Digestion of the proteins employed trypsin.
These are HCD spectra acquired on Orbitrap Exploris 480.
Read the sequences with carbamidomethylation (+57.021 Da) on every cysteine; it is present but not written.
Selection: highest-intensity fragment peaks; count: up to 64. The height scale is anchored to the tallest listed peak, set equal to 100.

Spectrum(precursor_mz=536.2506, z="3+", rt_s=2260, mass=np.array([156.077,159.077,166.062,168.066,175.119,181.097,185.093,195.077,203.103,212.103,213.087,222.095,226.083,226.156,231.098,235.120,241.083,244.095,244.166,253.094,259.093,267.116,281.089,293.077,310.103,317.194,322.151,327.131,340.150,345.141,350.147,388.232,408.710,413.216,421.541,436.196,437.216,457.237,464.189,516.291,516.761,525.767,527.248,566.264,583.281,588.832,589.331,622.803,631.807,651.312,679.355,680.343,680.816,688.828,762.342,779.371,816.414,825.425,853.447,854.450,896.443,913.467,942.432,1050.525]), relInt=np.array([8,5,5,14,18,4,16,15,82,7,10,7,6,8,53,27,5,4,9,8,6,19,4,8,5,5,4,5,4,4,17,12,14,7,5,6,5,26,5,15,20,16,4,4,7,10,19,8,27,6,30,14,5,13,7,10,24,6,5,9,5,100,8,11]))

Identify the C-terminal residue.
Arginine (R).

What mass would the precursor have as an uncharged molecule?
M = (m/z − 1.00728) × 3 = 1605.730 Da.

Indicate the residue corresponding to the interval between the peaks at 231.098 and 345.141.
The step is 114.043; asparagine (N) has residue mass 114.043 and matches it.

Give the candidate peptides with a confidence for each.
{"TENPDHPHYQAAAR": "99%"}

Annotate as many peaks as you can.
y1 (175.119) | a2 (203.103) | int. NP (212.103) | b2-18 (213.087) | int. EN-18 (226.083) | b2 (231.098) | int. HP (235.120) | int. EN (244.095) | int. DH (253.094) | y3 (317.194) | b3-18 (327.131) | b3 (345.141) | int. PDH (350.147) | y4 (388.232) | y7^2+ (408.710) | y11^3+ (421.541) | y8^2+ (457.237) | int. NPDH (464.189) | y5 (516.291) | y9^2+ (525.767) | y10^2+ (583.281) | y11-18^2+ (622.803) | y11^2+ (631.807) | y6 (679.355) | y12^2+ (688.828) | y7 (816.414) | y8-17 (896.443) | y8 (913.467) | y9 (1050.525)